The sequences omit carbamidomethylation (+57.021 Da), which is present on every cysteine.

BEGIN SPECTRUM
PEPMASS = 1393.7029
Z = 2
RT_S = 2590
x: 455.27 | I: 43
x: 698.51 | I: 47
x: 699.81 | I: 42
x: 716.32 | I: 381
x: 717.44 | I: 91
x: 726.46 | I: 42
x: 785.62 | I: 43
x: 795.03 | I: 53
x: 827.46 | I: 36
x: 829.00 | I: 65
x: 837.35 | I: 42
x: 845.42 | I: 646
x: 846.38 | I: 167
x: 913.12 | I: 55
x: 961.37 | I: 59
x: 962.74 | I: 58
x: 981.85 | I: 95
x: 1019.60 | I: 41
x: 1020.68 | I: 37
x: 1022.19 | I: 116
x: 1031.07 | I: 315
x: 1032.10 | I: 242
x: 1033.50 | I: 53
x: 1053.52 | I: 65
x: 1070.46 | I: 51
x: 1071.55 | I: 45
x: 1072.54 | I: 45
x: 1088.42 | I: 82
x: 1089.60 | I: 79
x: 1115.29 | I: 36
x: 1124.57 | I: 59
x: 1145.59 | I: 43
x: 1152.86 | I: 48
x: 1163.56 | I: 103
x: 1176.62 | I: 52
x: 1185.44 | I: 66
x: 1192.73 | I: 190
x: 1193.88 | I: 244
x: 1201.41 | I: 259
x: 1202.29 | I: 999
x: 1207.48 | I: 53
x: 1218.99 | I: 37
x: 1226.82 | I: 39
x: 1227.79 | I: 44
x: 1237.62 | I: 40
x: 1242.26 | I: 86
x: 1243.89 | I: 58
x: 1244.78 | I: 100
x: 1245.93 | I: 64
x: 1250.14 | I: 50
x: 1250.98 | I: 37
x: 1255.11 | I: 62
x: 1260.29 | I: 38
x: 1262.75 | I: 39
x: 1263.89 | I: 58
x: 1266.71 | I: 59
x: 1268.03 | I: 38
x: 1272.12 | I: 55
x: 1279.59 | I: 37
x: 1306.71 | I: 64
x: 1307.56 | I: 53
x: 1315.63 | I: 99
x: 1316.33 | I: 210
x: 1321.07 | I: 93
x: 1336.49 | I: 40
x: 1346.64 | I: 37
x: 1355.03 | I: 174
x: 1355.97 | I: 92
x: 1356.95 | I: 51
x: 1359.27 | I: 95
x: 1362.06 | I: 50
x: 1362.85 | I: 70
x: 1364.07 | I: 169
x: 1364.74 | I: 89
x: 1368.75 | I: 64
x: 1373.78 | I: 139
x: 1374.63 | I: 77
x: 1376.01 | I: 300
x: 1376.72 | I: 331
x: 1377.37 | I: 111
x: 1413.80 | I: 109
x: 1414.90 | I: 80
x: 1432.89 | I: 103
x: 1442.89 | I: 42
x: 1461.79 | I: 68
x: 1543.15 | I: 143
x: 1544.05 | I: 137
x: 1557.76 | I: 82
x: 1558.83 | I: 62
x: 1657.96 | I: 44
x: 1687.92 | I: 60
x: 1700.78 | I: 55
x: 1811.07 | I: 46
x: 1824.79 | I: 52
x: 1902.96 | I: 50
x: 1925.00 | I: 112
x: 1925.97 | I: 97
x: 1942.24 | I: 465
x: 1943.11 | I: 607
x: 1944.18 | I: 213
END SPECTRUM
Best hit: VLGDVIEVHGKHEERQDEHGFISR
Confidence: 99%
Mods: none
Formula: C120H188N38O39
Monoisotopic mass: 2785.3896 Da
Precursor mass error: +0.6 ppm
Share of listed intensity explained: 38%
Organism: Mus musculus
Observed mass: 2785.391 Da
Residues whose order the peaks leave open: V1-E7, K11-E13, Q16-D17, H19-R24
Explained peaks: 716.32 y6, 845.42 y7, 1088.42 y9, 1244.78 y10, 1373.78 y11, 913.12 y15 2+, 981.85 y16 2+, 1031.07 y17 2+, 726.46 b7, 962.74 b9, 1019.60 b10, 1413.80 b13, 1942.24 b17, 827.46 y7-H2O, 1226.82 y10-H2O, 1227.79 y10-NH3, 1022.19 y17-H2O 2+, 1192.73 y20-H2O 2+, 1266.71 b12-H2O, 1925.00 b17-NH3, 717.44 y6 isotope, 846.38 y7 isotope, 1245.93 y10 isotope, 1374.63 y11 isotope, 1414.90 b13 isotope, 1925.97 b17-NH3 isotope, 1943.11 b17 isotope

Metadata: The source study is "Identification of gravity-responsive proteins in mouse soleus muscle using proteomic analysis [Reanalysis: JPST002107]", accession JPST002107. Organism: Mus musculus. The proteins had been digested by trypsin. Which instrument and fragmentation? LTQ Orbitrap Elite and CID. The fragment scans are low resolution (about ±0.5 m/z).